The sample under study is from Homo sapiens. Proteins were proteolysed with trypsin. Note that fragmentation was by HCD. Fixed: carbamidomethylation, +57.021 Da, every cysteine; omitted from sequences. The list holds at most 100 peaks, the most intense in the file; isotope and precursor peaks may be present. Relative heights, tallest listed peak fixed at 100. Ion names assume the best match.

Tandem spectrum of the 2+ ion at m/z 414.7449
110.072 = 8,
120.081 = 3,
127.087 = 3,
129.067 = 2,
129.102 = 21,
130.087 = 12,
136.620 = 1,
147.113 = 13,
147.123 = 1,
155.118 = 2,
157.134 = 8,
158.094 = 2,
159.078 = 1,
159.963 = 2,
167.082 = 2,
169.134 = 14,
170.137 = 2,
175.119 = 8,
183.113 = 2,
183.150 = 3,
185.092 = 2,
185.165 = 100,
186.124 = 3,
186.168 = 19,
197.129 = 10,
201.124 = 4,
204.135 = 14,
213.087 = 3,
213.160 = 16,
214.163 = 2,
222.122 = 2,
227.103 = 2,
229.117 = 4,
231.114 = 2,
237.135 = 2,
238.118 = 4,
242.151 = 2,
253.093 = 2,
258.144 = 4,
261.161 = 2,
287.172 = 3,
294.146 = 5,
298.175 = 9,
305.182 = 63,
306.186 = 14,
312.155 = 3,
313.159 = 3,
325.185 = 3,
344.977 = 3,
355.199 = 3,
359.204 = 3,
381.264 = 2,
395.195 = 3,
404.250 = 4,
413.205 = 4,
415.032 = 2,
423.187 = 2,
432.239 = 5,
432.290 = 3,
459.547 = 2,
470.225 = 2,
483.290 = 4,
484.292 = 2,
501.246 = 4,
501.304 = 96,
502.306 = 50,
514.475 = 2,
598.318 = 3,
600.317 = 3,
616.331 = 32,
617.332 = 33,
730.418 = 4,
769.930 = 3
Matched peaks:
y1-H2O: 129.102
y1-NH3: 130.087
y1: 147.113
int TG: 159.078
int PV-CO: 169.134
int PV-CO isotope: 170.137
int VT-H2O: 183.113
int DP-CO: 185.092
a2: 185.165
y2-H2O: 186.124
a2 isotope: 186.168
int PV: 197.129
int VT: 201.124
y2: 204.135
int DP: 213.087
b2: 213.160
b2 isotope: 214.163
int ID: 229.117
y5-H2O++: 242.151
int VTG: 258.144
y3-H2O: 287.172
int PVT: 298.175
y3: 305.182
y3 isotope: 306.186
int DPV: 312.155
int PVTG: 355.199
y4: 404.250
int DPVT: 413.205
y5-H2O: 483.290
y5-H2O isotope: 484.292
y5: 501.304
y5 isotope: 502.306
y6-H2O: 598.318
y6: 616.331
Ranking: {"VIDPVTGK": 0.99}
PTMs: none; Theoretical neutral mass: 827.4753 Da; Explained intensity: 78%; Backbone bonds with an ion: 6 of 7; From protein: Small ribosomal subunit protein uS17m (MRPS17, Q9Y2R5); Protein positions: 91-98; Organism: Homo sapiens